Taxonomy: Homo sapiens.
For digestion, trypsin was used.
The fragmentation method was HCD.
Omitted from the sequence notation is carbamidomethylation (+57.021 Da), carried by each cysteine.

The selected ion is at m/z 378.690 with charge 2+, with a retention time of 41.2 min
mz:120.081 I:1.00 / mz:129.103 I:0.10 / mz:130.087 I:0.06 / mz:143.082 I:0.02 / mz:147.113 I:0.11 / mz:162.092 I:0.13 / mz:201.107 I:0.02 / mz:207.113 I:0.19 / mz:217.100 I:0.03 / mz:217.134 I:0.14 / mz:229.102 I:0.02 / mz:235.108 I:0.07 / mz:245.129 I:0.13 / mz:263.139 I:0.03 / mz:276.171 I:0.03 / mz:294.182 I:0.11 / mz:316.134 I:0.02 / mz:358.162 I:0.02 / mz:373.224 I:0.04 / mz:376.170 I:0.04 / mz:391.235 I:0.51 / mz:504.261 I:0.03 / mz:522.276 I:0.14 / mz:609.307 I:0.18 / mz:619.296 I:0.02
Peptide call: FSMPFK
Est. probability: 99%
Alternatives: none
Modifications: none
Chemical formula: C37H53N7O8S
Share of listed intensity explained: 93%
Source protein: Carbohydrate sulfotransferase 3 (CHST3, Q7LGC8)
Location: 430-435
Taxon: Homo sapiens
Precursor neutral mass: 755.365 Da
Stretches of unproven order: none
Ions assigned: 147.11 y1, 294.18 y2, 391.24 y3, 522.28 y4, 609.31 y5, 235.11 b2, 129.10 y1-H2O, 130.09 y1-NH3, 276.17 y2-H2O, 373.22 y3-H2O, 504.26 y4-H2O, 217.10 b2-H2O, 207.11 a2, 201.11 int MP-CO, 217.13 int PF-CO, 229.10 int MP, 245.13 int PF, 316.13 int SMP, 376.17 int MPF, 120.08 imm. F